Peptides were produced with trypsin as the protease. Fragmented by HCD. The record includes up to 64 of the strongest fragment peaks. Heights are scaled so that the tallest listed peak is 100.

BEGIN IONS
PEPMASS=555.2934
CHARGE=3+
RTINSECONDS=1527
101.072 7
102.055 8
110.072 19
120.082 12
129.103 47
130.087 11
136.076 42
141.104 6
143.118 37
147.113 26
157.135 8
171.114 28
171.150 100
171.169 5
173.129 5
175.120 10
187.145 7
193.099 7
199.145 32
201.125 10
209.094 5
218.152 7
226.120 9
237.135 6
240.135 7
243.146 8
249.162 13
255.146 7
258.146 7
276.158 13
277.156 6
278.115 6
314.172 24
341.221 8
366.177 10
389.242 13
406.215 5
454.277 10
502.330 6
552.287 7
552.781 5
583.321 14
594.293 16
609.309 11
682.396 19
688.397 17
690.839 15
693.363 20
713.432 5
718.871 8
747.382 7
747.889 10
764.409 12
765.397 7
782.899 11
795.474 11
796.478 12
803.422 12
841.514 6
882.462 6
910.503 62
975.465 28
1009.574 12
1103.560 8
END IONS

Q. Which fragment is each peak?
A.
imm E 102.055
y1-H2O 129.103
y1-NH3 130.087
imm Y 136.076
a2 143.118
y1 147.113
b2 171.114
y2-H2O 258.146
y2 276.158
y3 389.242
y4 502.330
y10++ 552.287
y11++ 609.309
y6 688.397
y12++ 690.839
y13++ 747.382
y13++ isotope 747.889
y14++ 782.899
y7 803.422
y9 975.465
y10 1103.560

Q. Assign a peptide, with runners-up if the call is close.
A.
#1 VAIYNKGDN(deam)GEIIEK [confident, 99%]

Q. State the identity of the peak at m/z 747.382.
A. Identity of m/z 747.382: y13++ - the last 13 residues (IYNKGDNGEIIEK), charge 2+.